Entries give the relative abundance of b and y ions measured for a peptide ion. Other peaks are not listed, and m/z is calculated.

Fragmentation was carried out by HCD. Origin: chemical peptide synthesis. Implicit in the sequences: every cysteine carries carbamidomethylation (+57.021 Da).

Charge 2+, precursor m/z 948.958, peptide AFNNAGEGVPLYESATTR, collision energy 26
1037.526:1.000 y9
1379.680:0.247 y13
1193.616:0.235 y11
518.236:0.106 b5
860.390:0.082 b9
535.283:0.059 y5
1136.595:0.059 y10
1322.659:0.059 y12
1450.717:0.059 y14
447.199:0.047 b4
664.326:0.047 y6
761.321:0.047 b8
827.389:0.047 y7
175.119:0.024 y1
219.113:0.024 b2
276.167:0.024 y2
333.156:0.024 b3
704.300:0.024 b7
1564.760:0.024 y15

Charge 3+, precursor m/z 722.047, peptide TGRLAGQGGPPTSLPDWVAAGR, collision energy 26
871.442:1.000 y8
798.422:0.410 b9
683.859:0.380 y13++
436.225:0.360 y8++
1293.691:0.170 b14
1269.659:0.140 y12
659.362:0.120 y6
647.349:0.110 b14++
374.215:0.090 y4
590.807:0.090 b13++
1071.558:0.090 y10
547.291:0.070 b12++
984.526:0.070 y9
448.241:0.060 b10++
473.283:0.060 y5
774.389:0.060 y7
741.400:0.050 b8
399.714:0.040 b9++
499.299:0.040 b5
1172.606:0.040 y11
1180.607:0.040 b13
303.178:0.030 y3
492.767:0.030 y9++
232.140:0.020 y2
496.767:0.020 b11++
556.320:0.020 b6
712.370:0.020 y14++
1093.575:0.020 b12
428.262:0.010 b4
635.333:0.010 y12++
846.429:0.010 b17++
895.474:0.010 b10
895.963:0.010 b18++

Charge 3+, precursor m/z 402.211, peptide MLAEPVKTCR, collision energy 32
380.710:1.000 y6++
760.413:0.700 y6
564.292:0.550 y4
663.361:0.200 y5
537.292:0.150 y9++
480.750:0.140 y8++
175.119:0.070 y1
889.456:0.070 y7
245.132:0.060 b2
282.650:0.060 y4++
335.150:0.050 y2
445.232:0.050 y7++
332.184:0.040 y5++
960.493:0.030 y8
316.169:0.020 b3

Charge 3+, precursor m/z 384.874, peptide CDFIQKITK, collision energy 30
423.133:1.000 b3
147.113:0.910 y1
248.160:0.910 y2
276.065:0.690 b2
617.398:0.650 y5
361.245:0.570 y3
489.340:0.430 y4
730.482:0.350 y6
365.745:0.330 y6++
439.279:0.260 y7++
496.792:0.230 y8++
245.173:0.070 y4++
536.217:0.060 b4

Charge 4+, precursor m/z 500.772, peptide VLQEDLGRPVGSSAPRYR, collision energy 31
596.643:1.000 y16+++
634.338:0.370 y17+++
553.957:0.320 y15+++
472.600:0.180 y13+++
510.943:0.120 y14+++
213.160:0.080 b2
434.906:0.080 y12+++
545.294:0.080 y10++
585.288:0.070 b5
175.119:0.030 y1
830.432:0.030 y15++
341.218:0.020 b3
447.233:0.020 y8++
765.910:0.020 y14++
496.767:0.010 y9++
651.855:0.010 y12++

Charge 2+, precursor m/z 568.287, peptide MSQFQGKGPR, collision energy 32
789.437:1.000 y7
502.767:0.810 y9++
514.310:0.640 y5
642.368:0.590 y6
329.193:0.440 y3
917.495:0.340 y8
1004.527:0.320 y9
459.251:0.220 y8++
347.138:0.180 b3
395.222:0.160 y7++
219.080:0.130 b2
175.119:0.120 y1
457.288:0.100 y4
272.172:0.090 y2
494.207:0.060 b4
622.265:0.040 b5
404.195:0.030 b7++

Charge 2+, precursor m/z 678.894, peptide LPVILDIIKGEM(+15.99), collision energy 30
310.213:1.000 b3
934.491:0.570 y8
211.144:0.550 b2
821.407:0.520 y7
423.297:0.480 b4
622.352:0.460 y11++
480.212:0.390 y4
1047.575:0.390 y9
593.296:0.280 y5
166.053:0.180 y1
706.380:0.170 y6
1146.644:0.170 y10
651.408:0.160 b6
352.117:0.090 y3
536.381:0.090 b5
764.492:0.090 b7
1243.697:0.040 y11
596.371:0.030 b11++
877.576:0.030 b8
1191.735:0.020 b11
524.291:0.010 y9++
1005.671:0.010 b9